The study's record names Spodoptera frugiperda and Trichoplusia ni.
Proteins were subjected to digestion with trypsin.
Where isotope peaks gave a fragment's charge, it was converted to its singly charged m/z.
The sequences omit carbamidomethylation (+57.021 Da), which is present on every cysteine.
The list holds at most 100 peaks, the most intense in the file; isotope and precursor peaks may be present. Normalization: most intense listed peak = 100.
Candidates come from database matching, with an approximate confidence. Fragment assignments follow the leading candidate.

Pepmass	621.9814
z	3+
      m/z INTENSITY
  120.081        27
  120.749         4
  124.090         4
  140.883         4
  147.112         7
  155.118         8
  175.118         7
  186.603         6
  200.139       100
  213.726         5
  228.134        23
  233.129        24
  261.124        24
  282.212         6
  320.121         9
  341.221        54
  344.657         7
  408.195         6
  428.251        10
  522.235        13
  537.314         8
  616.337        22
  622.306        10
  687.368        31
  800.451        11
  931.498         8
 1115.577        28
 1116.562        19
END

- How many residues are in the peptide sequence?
  17 residues in total.

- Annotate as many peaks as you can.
  * 147.112 = y1 +K
* 341.221 = y3 +PP
* 428.251 = y4 +S
* 616.337 = y6 +ST
* 687.368 = y7 +A
* 800.451 = y8 +L
* 931.498 = y9 +M
* 1115.577 = y11 +PS
* 228.134 = b2 +NI
* 200.139 = a2
* 233.129 = internal PY-CO
* 261.124 = internal PY
* 408.195 = internal PYF
* 522.235 = internal PYFN
* 120.081 = Imm-F

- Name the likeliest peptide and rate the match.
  {"NIPYFNPSMLASTSPPK": "99%"}

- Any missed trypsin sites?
  None were missed.

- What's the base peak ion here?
  m/z 200.139 is assigned as a2, that is, the first 2 residues (NI), charge 1+, minus CO.